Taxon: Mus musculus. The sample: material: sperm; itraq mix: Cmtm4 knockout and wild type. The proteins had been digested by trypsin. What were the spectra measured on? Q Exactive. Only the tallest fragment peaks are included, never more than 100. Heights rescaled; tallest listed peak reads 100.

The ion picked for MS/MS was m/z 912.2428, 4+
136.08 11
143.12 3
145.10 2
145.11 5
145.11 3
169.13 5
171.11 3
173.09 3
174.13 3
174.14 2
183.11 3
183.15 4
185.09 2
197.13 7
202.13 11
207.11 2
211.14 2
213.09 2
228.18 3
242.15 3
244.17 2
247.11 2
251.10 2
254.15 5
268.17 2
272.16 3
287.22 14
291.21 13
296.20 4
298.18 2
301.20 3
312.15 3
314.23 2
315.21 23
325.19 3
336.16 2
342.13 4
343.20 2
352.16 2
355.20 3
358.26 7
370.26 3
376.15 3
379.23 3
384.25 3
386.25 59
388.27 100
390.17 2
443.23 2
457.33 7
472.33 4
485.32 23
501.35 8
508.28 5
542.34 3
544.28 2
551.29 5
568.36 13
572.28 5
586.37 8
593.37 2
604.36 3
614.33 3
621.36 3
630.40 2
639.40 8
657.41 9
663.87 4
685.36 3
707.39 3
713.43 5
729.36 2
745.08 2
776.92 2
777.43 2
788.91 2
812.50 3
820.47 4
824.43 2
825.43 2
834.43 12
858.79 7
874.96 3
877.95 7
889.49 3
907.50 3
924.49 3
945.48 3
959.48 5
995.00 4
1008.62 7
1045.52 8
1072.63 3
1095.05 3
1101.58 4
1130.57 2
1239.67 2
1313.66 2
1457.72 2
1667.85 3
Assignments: Y immonium at 136.08 | int. AV-CO at 143.12 | int. TA-CO at 145.10 | intact tag at 145.11 | int. PV-CO at 169.13 | int. AV at 171.11 | int. TA at 173.09 | int. PL-CO at 183.15 | int. SP at 185.09 | int. PV at 197.13 | b1 at 202.13 | int. PL at 211.14 | int. PD at 213.09 | int. VM(+15.99) at 247.11 | int. YS at 251.10 | int. AVT-H2O at 254.15 | int. PLG at 268.17 | int. AVT at 272.16 | a2 at 287.22 | y1 at 291.21 | int. PVV at 296.20 | int. SPL at 298.18 | int. DPV at 312.15 | b2 at 315.21 | int. TAY at 336.16 | int. PED at 342.13 | int. AVTA at 343.20 | int. SPLG at 355.20 | a3 at 358.26 | y2-H2O at 370.26 | int. VM(+15.99)E at 376.15 | b3 at 386.25 | y2 at 388.27 | int. M(+15.99)EI at 390.17 | int. PVVM(+15.99) at 443.23 | a4 at 457.33 | b4 at 485.32 | y3 at 501.35 | b5-H2O at 568.36 | int. PVVM(+15.99)E at 572.28 | b5 at 586.37 | int. PYAK(+144.10) at 604.36 | int. K(+144.10)PED at 614.33 | y4 at 630.40 | b6-H2O at 639.40 | b6 at 657.41 | int. PVVM(+15.99)EI at 685.36 | y5-CH4SO at 713.43 | b19+++ at 745.08 | y5 at 777.43 | y6-CH4SO at 812.50 | b7 at 820.47 | b22+++ at 858.79 | b8-H2O at 889.49 | b8 at 907.50 | y8-CH4SO at 1008.62 | y8 at 1072.63
Potential peptides:
- (+144.10)-GIAVTAYSPLGSPDRPYAK(+144.10)PEDPVVM(+15.99)EIPK(+144.10) | 99%
Molecular formula: C157[13C]9H265N38[15N]3O48S
Monoisotopic mass: 3644.9489 Da
Share of listed intensity explained: 76%
From protein: Aldo-keto reductase family 1 member B7 (Akr1b7, P21300)
Protein positions: 204-233
Species: Mus musculus
Measured neutral mass: 3644.942 Da
Order not fixed by the main ion series: P9-K19, P20-D22, P23-V25